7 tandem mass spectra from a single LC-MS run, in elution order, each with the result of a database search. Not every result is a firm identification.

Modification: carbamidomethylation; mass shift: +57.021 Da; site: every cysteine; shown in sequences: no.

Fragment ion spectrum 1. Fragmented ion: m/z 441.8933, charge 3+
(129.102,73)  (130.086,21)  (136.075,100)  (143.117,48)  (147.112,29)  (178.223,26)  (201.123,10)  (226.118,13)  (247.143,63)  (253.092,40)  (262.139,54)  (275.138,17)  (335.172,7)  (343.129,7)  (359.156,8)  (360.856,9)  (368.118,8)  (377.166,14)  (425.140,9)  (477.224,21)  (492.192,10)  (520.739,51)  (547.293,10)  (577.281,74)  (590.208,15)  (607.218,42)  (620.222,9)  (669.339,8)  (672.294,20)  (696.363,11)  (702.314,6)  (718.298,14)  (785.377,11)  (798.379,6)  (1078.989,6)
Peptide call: AVLSAYGDESRR, probability 90%
Mass error: +0.1 ppm
Explained intensity: 36%
Backbone bonds with an ion: 4 of 11
Residues whose order the peaks leave open: A1-V2, A5-D8, E9-R12
Annotated peaks:
y4: 547.293
y8^2+: 477.224
y9^2+: 520.739
y10^2+: 577.281
y6-NH3: 702.314
a2: 143.117
imm(Y): 136.075

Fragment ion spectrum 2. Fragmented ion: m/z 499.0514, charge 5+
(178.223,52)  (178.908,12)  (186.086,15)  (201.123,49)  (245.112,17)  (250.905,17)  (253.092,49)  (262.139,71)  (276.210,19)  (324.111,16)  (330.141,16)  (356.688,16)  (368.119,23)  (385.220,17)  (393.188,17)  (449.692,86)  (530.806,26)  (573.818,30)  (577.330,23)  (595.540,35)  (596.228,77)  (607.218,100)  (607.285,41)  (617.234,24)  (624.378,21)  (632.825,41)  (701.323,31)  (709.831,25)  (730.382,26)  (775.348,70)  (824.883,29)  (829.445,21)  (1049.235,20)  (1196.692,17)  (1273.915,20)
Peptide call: INRTGTTVVMATHDHHIVDSMR, probability 60%; else other, probability 40%
Annotated peaks:
y3: 393.188
y5: 607.285
y12^2+: 709.831
y13^2+: 775.348
y14^2+: 824.883
y12-NH3^2+: 701.323

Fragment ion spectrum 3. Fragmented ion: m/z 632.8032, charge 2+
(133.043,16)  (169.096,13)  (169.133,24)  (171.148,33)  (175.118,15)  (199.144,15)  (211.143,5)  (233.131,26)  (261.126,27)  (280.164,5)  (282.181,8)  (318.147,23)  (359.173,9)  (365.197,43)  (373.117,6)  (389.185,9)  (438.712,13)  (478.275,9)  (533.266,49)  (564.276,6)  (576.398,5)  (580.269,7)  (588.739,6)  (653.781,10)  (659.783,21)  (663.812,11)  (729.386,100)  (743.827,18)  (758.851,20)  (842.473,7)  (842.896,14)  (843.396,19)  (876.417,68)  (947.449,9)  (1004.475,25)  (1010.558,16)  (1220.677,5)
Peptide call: M(ox)LGAPGEDGVFR, probability 90%
Mass error: +0.1 ppm
Explained intensity: 31%
Backbone bonds with an ion: 5 of 11
Residues whose order the peaks leave open: M1-L2, P5-D8, G9-F11
Annotated peaks:
y1: 175.118
y4: 478.275
y8: 876.417
y8^2+: 438.712
y9: 947.449
y10: 1004.475
b2: 261.126
b3: 318.147
b4: 389.185
a2: 233.131
Probable co-eluting peptide: VVCPDHPGYGHSPLPALPVTQER (4+), giving b2 199.144, b3 359.173, y4 533.266, y6 729.386, y7 842.473, y9 1010.558

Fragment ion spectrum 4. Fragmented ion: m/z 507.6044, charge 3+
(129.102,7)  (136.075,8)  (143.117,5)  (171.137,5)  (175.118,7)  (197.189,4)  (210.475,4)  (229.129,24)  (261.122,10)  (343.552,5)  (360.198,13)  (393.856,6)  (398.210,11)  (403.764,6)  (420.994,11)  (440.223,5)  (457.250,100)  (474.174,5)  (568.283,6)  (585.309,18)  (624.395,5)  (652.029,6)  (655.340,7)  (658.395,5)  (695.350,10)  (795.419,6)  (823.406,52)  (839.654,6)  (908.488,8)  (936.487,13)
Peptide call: DRYIFAGLQPGQR, probability 99%
Mass error: +1.2 ppm
Explained intensity: 67%
Backbone bonds with an ion: 6 of 12
Residues whose order the peaks leave open: D1-F5, A6-G7, G11-Q12
Annotated peaks:
y1: 175.118
y3: 360.198
y4: 457.250
y4^2+: 229.129
y5: 585.309
b5: 695.350
b7: 823.406
b8: 936.487
y4-NH3: 440.223
y5-NH3: 568.283
imm(Y): 136.075

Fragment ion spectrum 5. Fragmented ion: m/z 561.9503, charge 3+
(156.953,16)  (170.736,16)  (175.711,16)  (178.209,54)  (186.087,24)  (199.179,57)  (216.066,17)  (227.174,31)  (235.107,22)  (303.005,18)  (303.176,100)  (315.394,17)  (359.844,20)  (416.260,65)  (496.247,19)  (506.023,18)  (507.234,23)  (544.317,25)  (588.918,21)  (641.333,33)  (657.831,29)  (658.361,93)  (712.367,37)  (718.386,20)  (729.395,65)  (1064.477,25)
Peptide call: LLEDSFSYANQLGAR, probability 90%
Mass error: +1.6 ppm
Explained intensity: 63%
Backbone bonds with an ion: 6 of 14
Residues whose order the peaks leave open: E3-Y8, G13-R15
Annotated peaks:
y3: 303.176
y4: 416.260
y5: 544.317
y6: 658.361
y7: 729.395
b2: 227.174
y6-NH3: 641.333
y7-NH3: 712.367
a2: 199.179
AN internal: 186.087
SF internal: 235.107

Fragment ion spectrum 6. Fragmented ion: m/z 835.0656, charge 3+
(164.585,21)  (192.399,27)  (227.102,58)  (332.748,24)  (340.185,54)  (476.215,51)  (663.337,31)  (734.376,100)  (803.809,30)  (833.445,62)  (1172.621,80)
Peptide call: CPLAIDECTAAEPELVAVSTNSR, probability 60%; else other, probability 40%
Annotated peaks:
y6: 663.337
y7: 734.376
y8: 833.445
y11: 1172.621
EP internal: 227.102
PEL internal: 340.185

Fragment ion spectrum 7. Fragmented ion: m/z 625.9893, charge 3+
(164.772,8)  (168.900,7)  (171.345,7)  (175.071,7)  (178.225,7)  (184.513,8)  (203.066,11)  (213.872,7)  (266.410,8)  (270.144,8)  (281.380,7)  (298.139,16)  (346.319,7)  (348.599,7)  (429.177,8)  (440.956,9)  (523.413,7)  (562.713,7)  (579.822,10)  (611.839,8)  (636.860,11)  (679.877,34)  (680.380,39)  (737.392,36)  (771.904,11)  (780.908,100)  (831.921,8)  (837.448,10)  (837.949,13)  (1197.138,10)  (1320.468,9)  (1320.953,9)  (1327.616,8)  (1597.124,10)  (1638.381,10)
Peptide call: DSISDSLNAPGIDLFRR, probability 90%
Mass error: -1.4 ppm
Explained intensity: 60%
Backbone bonds with an ion: 5 of 16
Residues whose order the peaks leave open: D1-S2, S6-L7, N8-R17
Annotated peaks:
y10^2+: 579.822
y12^2+: 679.877
y13^2+: 737.392
y14^2+: 780.908
y15^2+: 837.448
b2: 203.066
y14-H2O^2+: 771.904
b3-H2O: 298.139
a2: 175.071
y12^2+ iso1: 680.380
y15^2+ iso1: 837.949

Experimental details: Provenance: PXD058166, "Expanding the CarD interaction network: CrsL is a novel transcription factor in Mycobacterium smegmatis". The sample originates from Mycolicibacterium smegmatis. Recorded for this sample: material: cells; genotype: wild type (untagged); time: stationary phase (24 h); medium: Middlebrook 7H9 with 0.2% glycerol and 0.05% Tween 80; extract: anti-FLAG immunoprecipitation eluate. Proteins were cut into peptides with trypsin. Fragmentation: HCD; instrument: Orbitrap Fusion Lumos.